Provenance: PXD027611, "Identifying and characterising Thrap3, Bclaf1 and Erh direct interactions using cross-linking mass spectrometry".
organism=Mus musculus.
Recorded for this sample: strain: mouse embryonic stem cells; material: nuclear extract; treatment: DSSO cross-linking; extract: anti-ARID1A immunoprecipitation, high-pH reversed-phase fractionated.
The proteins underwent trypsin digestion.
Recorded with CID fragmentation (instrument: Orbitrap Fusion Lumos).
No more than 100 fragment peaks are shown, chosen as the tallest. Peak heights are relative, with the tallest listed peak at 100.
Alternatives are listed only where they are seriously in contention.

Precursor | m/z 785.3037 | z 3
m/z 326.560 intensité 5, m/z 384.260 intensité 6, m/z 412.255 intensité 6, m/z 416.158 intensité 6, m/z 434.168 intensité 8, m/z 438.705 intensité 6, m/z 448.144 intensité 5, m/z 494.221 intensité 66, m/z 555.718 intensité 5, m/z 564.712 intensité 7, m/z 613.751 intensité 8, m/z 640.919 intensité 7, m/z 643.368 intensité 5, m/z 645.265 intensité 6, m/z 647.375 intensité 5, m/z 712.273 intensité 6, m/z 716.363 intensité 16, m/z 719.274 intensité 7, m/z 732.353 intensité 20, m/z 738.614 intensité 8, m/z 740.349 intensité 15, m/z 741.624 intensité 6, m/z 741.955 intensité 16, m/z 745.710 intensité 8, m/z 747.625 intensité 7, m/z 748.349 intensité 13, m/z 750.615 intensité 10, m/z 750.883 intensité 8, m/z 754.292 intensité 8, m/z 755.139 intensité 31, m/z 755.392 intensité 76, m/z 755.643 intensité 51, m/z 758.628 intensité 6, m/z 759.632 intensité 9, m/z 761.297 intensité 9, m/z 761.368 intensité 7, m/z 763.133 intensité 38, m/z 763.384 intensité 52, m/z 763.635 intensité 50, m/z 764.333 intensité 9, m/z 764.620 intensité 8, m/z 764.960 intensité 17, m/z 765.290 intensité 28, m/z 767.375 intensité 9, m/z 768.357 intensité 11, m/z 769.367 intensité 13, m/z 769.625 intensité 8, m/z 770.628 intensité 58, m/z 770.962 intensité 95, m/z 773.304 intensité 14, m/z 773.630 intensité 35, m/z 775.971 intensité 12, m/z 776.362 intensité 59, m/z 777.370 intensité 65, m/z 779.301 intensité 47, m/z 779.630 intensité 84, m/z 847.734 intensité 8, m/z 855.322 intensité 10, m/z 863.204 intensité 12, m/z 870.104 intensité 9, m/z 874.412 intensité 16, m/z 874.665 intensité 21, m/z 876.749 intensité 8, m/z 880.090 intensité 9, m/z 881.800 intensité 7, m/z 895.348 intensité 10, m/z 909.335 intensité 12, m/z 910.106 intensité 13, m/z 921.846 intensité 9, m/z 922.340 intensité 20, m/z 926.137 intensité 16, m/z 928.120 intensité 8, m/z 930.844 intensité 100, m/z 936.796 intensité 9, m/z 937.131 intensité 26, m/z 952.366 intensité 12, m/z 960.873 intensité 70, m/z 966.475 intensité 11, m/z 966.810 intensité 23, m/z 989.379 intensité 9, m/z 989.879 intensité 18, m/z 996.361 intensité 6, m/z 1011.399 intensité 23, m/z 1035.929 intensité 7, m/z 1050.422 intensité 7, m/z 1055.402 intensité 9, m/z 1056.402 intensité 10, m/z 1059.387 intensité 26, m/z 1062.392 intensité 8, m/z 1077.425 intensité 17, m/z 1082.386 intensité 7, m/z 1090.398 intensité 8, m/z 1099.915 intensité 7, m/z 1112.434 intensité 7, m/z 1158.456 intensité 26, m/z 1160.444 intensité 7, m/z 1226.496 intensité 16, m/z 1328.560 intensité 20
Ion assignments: -
Interpretation: none found
Precursor neutral mass: 2352.889 Da